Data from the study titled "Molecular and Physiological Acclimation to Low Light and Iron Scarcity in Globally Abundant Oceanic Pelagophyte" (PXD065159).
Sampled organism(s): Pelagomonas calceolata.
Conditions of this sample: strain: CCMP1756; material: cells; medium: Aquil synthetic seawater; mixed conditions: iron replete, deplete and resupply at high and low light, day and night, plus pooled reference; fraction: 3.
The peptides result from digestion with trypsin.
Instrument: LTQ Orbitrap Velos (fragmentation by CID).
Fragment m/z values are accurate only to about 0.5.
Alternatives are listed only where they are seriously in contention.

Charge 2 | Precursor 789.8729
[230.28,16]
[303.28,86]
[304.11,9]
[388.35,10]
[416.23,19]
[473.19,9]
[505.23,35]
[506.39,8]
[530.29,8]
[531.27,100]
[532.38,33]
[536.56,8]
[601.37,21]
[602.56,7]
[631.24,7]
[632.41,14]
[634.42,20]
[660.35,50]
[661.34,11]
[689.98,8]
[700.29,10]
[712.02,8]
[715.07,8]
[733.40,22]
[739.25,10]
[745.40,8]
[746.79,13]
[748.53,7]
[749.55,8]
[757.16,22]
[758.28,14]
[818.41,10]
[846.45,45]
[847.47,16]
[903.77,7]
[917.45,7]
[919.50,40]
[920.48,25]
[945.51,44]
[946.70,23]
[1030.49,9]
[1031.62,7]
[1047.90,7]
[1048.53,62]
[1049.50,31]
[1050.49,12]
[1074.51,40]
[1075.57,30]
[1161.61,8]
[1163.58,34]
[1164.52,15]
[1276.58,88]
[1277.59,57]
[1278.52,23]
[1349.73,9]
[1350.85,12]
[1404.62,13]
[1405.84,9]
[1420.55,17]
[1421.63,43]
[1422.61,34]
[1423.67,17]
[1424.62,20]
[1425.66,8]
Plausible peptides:
#1 (tmt)-WDEWVESDAGR	secure
PTMs: a TMT 6/10/11-plex tag on the N-terminus
Chemical formula: C67[13C]4H100N17[15N]O23
Theoretical neutral mass: 1577.7313 Da
Residues the ladder does not order: A9-G10
Explained peaks: y3 = 303.28, a1 = 388.35, b1 = 416.23, y5 = 505.23, y5 13C = 506.39, b2 = 531.27, b2 13C = 532.38, a3 = 632.41, y6 = 634.42, b3 = 660.35, b3 13C = 661.34, y7 = 733.40, a4 = 818.41, b4 = 846.45, b4 13C = 847.47, a5 = 917.45, y8 = 919.50, y8 13C = 920.48, b5 = 945.51, b5 13C = 946.70, y9-H2O = 1030.49, y9-H2O 13C = 1031.62, y9 = 1048.53, y9 13C = 1049.50, b6 = 1074.51, b6 13C = 1075.57, b7 = 1161.61, y10 = 1163.58, y10 13C = 1164.52, b8 = 1276.58, b8 13C = 1277.59, b10 = 1404.62